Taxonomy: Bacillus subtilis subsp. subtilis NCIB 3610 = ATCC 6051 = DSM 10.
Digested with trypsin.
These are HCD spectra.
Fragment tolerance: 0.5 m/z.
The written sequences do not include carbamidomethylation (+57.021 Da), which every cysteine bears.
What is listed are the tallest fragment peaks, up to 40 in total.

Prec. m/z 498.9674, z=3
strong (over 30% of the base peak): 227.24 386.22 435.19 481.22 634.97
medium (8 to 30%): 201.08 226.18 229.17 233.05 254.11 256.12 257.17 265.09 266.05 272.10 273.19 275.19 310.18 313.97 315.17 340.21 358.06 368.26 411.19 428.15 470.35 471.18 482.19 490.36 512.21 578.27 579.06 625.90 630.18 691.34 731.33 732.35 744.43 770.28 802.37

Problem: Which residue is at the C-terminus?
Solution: Lysine, symbol K.

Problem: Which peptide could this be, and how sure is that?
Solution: LIISEHALETIKK
Confidence in the match: 99%
Next best: n/a

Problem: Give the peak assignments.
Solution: 634.97: y11++, 386.22: y10+++, 227.24: b2+, 578.27: y10++, 340.21: b3+, 470.35: y8++, 802.37: y7+, 691.34: y12++, 731.33: y6+, 257.17: y2-H2O+, 275.19: y2+